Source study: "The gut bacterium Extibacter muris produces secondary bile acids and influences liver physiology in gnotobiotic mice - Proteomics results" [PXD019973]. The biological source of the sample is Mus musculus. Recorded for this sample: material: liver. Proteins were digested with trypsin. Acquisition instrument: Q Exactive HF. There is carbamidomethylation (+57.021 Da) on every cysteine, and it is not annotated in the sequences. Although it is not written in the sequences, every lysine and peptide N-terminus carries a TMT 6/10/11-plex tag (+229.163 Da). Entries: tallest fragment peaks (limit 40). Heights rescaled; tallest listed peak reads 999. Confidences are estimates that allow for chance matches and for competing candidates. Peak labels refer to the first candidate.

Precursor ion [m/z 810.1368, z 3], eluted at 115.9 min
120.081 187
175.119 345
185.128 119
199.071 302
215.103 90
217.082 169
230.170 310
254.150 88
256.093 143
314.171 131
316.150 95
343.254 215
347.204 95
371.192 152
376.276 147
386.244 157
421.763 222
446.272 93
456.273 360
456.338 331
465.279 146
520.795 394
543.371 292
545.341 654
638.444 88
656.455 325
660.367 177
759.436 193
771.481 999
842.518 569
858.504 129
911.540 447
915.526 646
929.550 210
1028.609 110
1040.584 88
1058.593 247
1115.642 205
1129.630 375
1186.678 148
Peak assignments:
175.119 → y1 +R
347.204 → y3 +TA
446.272 → y4 +V
545.341 → y5 +V
660.367 → y6 +D
759.436 → y7 +V
858.504 → y8 +V
915.526 → y9 +G
1028.609 → y10 +L
1115.642 → y11 +S
1186.678 → y12 +A
343.254 → b1 +I
456.338 → b2 +I
543.371 → b3 +S
656.455 → b4 +L
771.481 → b5 +D
842.518 → b6 +A
929.550 → b7 +S
1058.593 → b8 +E
1129.630 → b9 +A
638.444 → b4-18
911.540 → b7-18
1040.584 → b8-18
185.128 → int(AL)
199.071 → int(SE-18)
215.103 → int(VD)
217.082 → int(SE)
314.171 → int(EAL)
316.150 → int(SLD)
371.192 → int(GVVD)
230.170 → tag ion
Peptide call: IISLDASEALASLGVVDVVTAR
Est. probability: 0.99
Mods: only the fixed ones | Calculated mass: 2427.3787 Da | Bond coverage: 20 of 21 | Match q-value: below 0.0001 | Protein match: Aldehyde oxidase 3 (Aox3, G3X982) | Species: Mus musculus